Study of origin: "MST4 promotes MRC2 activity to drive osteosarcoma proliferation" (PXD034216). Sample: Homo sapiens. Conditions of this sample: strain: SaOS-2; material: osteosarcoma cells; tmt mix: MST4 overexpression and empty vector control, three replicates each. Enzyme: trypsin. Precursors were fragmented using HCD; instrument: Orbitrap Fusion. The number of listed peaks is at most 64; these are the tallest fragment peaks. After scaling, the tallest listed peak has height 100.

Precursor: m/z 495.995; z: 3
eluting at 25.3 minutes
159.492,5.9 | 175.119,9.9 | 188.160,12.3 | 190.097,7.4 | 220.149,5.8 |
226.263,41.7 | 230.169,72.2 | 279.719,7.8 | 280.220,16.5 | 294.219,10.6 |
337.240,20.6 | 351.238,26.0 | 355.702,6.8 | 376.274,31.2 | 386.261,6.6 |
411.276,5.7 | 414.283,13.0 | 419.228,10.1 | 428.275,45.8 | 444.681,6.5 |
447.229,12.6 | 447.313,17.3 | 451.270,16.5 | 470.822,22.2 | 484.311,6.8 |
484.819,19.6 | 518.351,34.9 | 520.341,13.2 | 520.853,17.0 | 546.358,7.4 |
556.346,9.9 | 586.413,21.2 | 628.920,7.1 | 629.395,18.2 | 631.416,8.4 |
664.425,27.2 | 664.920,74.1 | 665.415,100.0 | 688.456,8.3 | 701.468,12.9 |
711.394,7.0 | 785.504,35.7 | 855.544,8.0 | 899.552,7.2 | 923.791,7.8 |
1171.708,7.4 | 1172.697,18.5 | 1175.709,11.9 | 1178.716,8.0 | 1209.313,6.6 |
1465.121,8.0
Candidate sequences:
#1 (tmt)-K(tmt)NPGIAAK(tmt) (confident, 99%)
Mods: a TMT 6/10/11-plex tag on the N-terminus, a TMT 6/10/11-plex tag on K1 and a TMT 6/10/11-plex tag on K8
Calculated mass: 1484.9647 Da
Intensity explained: 36%
Bonds covered: 7 of 7
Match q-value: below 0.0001
From protein: PALM2-AKAP2 fusion protein (PALM2AKAP2, Q9Y2D5)
Position in protein: 464-471
Identified fragments:
159.492,5.9 "none" | 175.119,9.9 "none" | 188.160,12.3 "none" | 190.097,7.4 "none" | 220.149,5.8 "none" |
226.263,41.7 "none" | 230.169,72.2 "cleaved tag" | 279.719,7.8 "none" | 280.220,16.5 "none" | 294.219,10.6 "b1++" |
337.240,20.6 "none" | 351.238,26.0 "b2++" | 355.702,6.8 "none" | 376.274,31.2 "y1" | 386.261,6.6 "none" |
411.276,5.7 "none" | 414.283,13.0 "none" | 419.228,10.1 "none" | 428.275,45.8 "b4++" | 444.681,6.5 "none" |
447.229,12.6 "none" | 447.313,17.3 "y2" | 451.270,16.5 "none" | 470.822,22.2 "none" | 484.311,6.8 "none" |
484.819,19.6 "b5++" | 518.351,34.9 "y3" | 520.341,13.2 "b6++" | 520.853,17.0 "none" | 546.358,7.4 "none" |
556.346,9.9 "none" | 586.413,21.2 "none" | 628.920,7.1 "none" | 629.395,18.2 "none" | 631.416,8.4 "none" |
664.425,27.2 "none" | 664.920,74.1 "none" | 665.415,100.0 "none" | 688.456,8.3 "y5" | 701.468,12.9 "b2" |
711.394,7.0 "none" | 785.504,35.7 "y6" | 855.544,8.0 "b4" | 899.552,7.2 "y7" | 923.791,7.8 "none" |
1171.708,7.4 "none" | 1172.697,18.5 "none" | 1175.709,11.9 "none" | 1178.716,8.0 "none" | 1209.313,6.6 "none" |
1465.121,8.0 "none"